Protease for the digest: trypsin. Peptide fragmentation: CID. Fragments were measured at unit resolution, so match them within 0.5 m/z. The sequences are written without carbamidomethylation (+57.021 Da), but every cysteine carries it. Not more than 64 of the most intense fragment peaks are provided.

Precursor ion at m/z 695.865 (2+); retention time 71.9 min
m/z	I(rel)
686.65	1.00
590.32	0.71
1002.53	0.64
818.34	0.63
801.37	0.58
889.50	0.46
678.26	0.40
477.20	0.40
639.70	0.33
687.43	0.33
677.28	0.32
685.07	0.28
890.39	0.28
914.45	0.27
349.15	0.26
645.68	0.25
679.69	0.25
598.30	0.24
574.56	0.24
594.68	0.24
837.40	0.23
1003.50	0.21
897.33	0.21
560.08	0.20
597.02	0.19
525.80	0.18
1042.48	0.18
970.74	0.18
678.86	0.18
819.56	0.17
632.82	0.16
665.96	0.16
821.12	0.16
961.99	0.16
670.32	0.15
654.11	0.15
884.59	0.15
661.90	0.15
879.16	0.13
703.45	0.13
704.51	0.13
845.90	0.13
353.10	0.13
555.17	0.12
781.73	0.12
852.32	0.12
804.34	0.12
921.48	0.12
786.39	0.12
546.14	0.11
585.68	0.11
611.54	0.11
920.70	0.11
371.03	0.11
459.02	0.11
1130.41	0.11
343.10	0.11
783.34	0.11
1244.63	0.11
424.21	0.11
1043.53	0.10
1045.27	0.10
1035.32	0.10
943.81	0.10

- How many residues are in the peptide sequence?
  Residue count: 13.

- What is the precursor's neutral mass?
  1389.715 Da, which is the difference m/z − 1.00728 multiplied by 2.

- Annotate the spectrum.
  y3+ at 349.15, y4+ at 477.20, y5+ at 590.32, b7-H2O+ at 670.32, prec-H2O++ at 686.65, y6+ at 703.45, b8-H2O+ at 783.34, b8+ at 801.37, y7+ at 818.34, y8+ at 889.50, y8+ iso1 at 890.39, b9+ at 914.45, y9+ at 1002.53, y9+ iso1 at 1003.50, b10+ at 1042.48, b10+ iso1 at 1043.53, b12+ at 1244.63

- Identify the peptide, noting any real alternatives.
  AMSVLADILQDSK, secure

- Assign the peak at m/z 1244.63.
  What appears at m/z 1244.63 is b12+, namely the first 12 residues (AMSVLADILQDS), charge 1+.

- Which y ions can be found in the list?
  y3, y4, y5, y6, y7, y8 and y9.